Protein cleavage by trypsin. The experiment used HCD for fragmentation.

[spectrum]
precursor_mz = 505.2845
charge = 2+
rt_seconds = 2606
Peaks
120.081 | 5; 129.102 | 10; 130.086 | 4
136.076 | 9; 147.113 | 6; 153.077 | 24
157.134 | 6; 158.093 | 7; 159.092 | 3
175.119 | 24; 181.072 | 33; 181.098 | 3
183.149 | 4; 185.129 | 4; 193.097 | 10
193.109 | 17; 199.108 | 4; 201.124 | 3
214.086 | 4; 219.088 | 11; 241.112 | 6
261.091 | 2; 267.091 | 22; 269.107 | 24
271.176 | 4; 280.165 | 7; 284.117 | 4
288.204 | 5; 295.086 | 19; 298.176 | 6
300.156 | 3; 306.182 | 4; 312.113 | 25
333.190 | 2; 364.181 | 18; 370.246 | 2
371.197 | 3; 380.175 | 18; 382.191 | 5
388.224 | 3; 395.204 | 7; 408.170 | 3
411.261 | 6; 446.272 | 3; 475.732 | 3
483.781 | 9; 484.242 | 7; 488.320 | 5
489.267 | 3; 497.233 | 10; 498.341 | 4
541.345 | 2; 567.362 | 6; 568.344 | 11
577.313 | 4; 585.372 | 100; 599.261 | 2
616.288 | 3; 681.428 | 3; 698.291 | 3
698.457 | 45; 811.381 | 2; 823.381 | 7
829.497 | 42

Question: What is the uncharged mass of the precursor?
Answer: 1008.554 Da = 2 × (m/z − 1.00728).

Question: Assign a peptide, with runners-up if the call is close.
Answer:
#1 [Carbamyl]-HMLPTVLR [99%]

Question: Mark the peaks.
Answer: 153.077 is a1, 158.093 is y1-17, 175.119 is y1, 181.072 is b1, 181.098 is int. PT-18, 199.108 is int. PT, 201.124 is int. TV, 271.176 is y2-17, 280.165 is int. PTV-18, 284.117 is a2, 288.204 is y2, 298.176 is int. PTV, 312.113 is b2, 370.246 is y3-17, 411.261 is int. LPTV, 488.320 is y4, 567.362 is y5-18, 568.344 is y5-17, 585.372 is y5, 681.428 is y6-17, 698.457 is y6, 829.497 is y7

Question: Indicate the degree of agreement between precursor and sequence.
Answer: Since the calculated m/z is 505.2842, the error works out to +0.6 ppm.

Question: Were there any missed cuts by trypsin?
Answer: Missed cleavages: none.

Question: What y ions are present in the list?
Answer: y1, y2, y4, y5, y6 and y7.

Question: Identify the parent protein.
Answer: Serine/threonine-protein phosphatase 2A 65 kDa regulatory subunit A alpha isoform (PPP2R1A, P30153), residues 520 to 527.